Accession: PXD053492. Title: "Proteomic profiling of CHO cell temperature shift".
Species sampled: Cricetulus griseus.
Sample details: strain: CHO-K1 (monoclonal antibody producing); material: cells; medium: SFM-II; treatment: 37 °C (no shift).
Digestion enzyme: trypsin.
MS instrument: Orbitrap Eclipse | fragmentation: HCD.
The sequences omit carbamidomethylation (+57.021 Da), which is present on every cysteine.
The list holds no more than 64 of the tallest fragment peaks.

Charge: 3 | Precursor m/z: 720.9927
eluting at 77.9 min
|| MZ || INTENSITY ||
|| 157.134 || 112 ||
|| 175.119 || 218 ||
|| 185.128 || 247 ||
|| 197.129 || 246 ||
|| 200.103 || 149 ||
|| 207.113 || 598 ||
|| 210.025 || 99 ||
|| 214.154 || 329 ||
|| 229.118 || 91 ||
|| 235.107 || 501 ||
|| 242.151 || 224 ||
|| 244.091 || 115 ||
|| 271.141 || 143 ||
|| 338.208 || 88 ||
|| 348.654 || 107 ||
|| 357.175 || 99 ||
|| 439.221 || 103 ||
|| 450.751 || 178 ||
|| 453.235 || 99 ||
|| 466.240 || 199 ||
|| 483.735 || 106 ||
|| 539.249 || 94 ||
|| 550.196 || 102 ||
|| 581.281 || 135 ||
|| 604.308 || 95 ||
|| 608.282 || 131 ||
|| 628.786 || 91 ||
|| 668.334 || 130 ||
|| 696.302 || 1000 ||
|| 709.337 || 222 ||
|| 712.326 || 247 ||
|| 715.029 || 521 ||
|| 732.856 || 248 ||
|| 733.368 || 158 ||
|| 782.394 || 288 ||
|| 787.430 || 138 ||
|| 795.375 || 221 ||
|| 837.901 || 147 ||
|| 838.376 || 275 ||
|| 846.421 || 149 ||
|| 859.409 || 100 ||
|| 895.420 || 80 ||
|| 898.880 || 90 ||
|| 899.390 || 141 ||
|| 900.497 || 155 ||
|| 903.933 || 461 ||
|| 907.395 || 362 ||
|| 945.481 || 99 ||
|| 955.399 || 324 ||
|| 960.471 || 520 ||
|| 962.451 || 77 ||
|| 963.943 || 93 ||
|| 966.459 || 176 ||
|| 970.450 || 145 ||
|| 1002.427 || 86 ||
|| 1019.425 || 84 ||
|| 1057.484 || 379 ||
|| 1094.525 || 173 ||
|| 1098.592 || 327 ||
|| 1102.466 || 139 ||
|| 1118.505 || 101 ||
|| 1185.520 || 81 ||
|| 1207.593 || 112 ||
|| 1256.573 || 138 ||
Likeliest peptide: SFIPKEDQNFCVPCYEK
Confidence: 99%
Runners-up: nothing close
Mods: only the fixed ones
Formula: C96H141N23O30S2
Bond coverage: 8 of 16
Taxon: Cricetulus griseus
Neutral mass: 2159.956 Da
Order not fixed by the main ion series: S1-F2, P4-Q8, P13-C14, Y15-K17
Assigned peaks: 207.11 (a2), 235.11 (b2), 348.65 (y5 2+), 439.22 (y3), 550.20 (int. PCYE), 696.30 (y5), 712.33 (int. PKEDQN), 795.38 (y6), 898.88 (y14-NH3 2+), 907.40 (y14 2+), 945.48 (b8), 955.40 (y7), 963.94 (y15 2+), 1102.47 (y8)